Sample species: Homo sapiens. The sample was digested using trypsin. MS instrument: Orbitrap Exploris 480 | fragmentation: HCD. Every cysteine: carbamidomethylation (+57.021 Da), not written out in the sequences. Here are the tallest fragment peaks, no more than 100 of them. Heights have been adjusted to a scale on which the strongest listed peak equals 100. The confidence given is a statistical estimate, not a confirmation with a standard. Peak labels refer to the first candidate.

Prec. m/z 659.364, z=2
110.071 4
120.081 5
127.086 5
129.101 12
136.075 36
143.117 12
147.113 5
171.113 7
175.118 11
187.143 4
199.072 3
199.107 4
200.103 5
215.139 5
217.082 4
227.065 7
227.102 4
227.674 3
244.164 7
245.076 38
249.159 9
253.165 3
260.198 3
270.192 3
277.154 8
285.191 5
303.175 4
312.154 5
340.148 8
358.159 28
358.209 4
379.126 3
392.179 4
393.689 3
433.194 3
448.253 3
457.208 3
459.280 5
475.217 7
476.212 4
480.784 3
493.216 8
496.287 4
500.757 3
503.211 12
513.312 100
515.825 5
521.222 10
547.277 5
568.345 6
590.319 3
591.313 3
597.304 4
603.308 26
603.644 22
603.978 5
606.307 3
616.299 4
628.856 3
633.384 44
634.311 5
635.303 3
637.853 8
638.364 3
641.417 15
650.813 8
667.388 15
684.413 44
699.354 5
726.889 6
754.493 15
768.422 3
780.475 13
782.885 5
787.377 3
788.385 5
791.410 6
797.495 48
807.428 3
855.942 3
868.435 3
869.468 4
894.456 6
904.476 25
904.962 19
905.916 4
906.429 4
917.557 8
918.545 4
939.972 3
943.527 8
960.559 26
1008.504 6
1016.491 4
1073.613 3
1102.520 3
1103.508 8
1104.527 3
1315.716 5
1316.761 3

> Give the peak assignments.
513.31 [y4]; 797.50 [y6]; 684.41 [y5]; 245.08 [b2]; 136.08 [imm(Y)]; 358.16 [b3]; 960.56 [y7]; 667.39 [y5-NH3]; 780.48 [y6-NH3]; 503.21 [b4-H2O]; 175.12 [y1]; 521.22 [b4]; 249.16 [int. LY-CO]; 943.53 [y7-NH3]; 277.15 [int. LY]; 340.15 [b3-H2O]; 227.07 [b2-H2O]; 634.31 [b5]; 285.19 [int. LK(carb)]; 788.39 [b6-NH3]; 616.30 [b5-H2O]; 392.18 [int. DLY]; 217.08 [a2]; 303.18 [y2]; 496.29 [y4-NH3]; 480.78 [y7++]; 606.31 [a5]; 448.25 [int. YLK(carb)]

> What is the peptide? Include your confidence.
EDLYLK(carb)PIQR
Certainty: good, 90%